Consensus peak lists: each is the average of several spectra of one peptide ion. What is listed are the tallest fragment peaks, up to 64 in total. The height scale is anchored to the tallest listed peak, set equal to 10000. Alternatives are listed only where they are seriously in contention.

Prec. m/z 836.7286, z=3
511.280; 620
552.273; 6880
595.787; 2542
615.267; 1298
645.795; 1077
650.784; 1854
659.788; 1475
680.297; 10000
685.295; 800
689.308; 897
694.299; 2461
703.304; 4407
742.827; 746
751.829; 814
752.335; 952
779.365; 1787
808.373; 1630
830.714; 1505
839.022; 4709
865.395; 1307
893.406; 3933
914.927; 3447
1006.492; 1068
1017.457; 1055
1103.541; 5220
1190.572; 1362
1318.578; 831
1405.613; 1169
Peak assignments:
680.30: y5
779.37: y6
893.41: y7
1006.49: y8
1103.54: y9
552.27: y9²⁺
1190.57: y10
595.79: y10²⁺
1318.58: b13
659.79: b13²⁺
1405.61: b14
703.30: b14²⁺
751.83: b15²⁺
808.37: b16²⁺
865.40: b17²⁺
914.93: b18²⁺
615.27: b12-H2O²⁺
650.78: b13-H2O²⁺
694.30: b14-H2O²⁺
742.83: b15-H2O²⁺
830.71: precursor-H2O³⁺
752.34: b15²⁺+i
Best hit: FSDSIEHSIGSSASPINVPFEC[+57.0215]K
Confidence in the match: high
Could also be: n/a
Chemical formula: C109H166N28O38S
Calculated mass: 2507.1639 Da
Matched intensity: 86%
Bonds covered: 6 of 22
Residues whose order the peaks leave open: F1-A13, P19-K23

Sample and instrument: Material from Zea mays was analysed. Ions fragmented via CID.